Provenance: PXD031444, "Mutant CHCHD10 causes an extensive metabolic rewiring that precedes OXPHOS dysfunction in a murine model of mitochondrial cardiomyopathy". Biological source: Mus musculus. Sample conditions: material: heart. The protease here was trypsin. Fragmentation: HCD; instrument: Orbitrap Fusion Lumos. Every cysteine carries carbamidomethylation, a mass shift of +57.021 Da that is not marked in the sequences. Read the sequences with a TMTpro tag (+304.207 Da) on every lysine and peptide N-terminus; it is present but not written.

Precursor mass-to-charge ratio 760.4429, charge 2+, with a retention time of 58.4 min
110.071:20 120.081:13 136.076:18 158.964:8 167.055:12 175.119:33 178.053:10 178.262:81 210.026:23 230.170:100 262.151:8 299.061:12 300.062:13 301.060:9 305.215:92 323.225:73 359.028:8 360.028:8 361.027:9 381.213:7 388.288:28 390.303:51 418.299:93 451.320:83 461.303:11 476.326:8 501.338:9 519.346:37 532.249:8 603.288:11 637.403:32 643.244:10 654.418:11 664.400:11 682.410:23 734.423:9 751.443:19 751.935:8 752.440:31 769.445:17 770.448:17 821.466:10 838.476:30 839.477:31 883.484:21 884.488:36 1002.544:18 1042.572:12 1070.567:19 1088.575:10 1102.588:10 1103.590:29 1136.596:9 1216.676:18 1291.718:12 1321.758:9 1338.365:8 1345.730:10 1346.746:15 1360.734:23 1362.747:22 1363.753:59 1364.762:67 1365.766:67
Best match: LTYSNWK - very high, 99%
Molecular formula: C59[13C]14H112N12[15N]4O18; Monoisotopic mass: 1518.8692 Da; Precursor error: +1.4 ppm; Source protein: Mannose-binding protein A (Mbl1, P39039); Residues: 194-200; Residues whose order the peaks leave open: none
Fragment assignments: 136.08 [imm. Y], 305.22 [cleaved tag], 390.30 [a1], 418.30 [b1], 451.32 [y1], 501.34 [b2-18], 519.35 [b2], 637.40 [y2], 654.42 [a3], 664.40 [b3-18], 682.41 [b3], 734.42 [y3-17], 751.44 [y3], 751.94 [precursor-17^2], 769.45 [b4], 838.48 [y4], 839.48 [y4 isotope], 883.48 [b5], 1102.59 [y6]